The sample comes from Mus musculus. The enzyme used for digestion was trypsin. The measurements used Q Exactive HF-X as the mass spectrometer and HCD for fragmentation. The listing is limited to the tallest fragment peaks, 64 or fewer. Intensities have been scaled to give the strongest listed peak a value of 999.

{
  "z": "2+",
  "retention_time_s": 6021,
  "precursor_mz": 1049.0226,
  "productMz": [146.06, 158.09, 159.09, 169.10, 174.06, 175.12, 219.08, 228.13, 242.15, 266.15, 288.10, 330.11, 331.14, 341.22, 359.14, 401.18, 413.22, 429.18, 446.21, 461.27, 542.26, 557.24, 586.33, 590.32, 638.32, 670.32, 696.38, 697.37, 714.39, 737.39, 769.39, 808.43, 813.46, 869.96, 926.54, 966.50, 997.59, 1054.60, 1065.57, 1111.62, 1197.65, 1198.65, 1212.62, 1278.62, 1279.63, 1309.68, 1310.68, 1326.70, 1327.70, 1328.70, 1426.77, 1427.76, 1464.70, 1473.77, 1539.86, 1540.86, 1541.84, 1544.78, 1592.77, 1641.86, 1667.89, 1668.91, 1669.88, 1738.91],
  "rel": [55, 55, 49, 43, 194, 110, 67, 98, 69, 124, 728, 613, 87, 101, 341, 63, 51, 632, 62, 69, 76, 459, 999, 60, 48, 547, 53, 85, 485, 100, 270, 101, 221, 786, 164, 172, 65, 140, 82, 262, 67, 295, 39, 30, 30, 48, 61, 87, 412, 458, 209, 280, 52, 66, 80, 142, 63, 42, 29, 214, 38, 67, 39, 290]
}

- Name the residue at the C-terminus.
  K, that is, lysine.

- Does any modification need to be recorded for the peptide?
  Yes, report acetylation on the N-terminus.

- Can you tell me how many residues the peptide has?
  The peptide is 18 residues long.

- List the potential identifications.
  [Acetyl]-MNAPPAFESFLLFEGEKK, probability 0.99

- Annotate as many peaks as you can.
  y4: 461.27
y5: 590.32
y6: 737.39
y10: 1197.65
y11: 1326.70
y12: 1473.77
y14: 1641.86
y15: 1738.91
y15^2: 869.96
b1: 174.06
b2: 288.10
b3: 359.14
y11-NH3: 1309.68
a1: 146.06
a3: 331.14
int. APP: 266.15
int. PPAF: 413.22
int. PPAFE: 542.26
y11-NH3+i: 1310.68

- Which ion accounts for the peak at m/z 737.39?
  The identity of the m/z 737.39 peak is y6: the last 6 residues (FEGEKK), charge 1+.

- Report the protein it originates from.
  DNA-directed RNA polymerase II subunit RPB11 (Polr2j, O08740), residues 1 to 18.

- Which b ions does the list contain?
  b1, b2 and b3.

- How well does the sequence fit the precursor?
  The calculated m/z equals 1049.0217; accordingly, the error equals +0.8 ppm.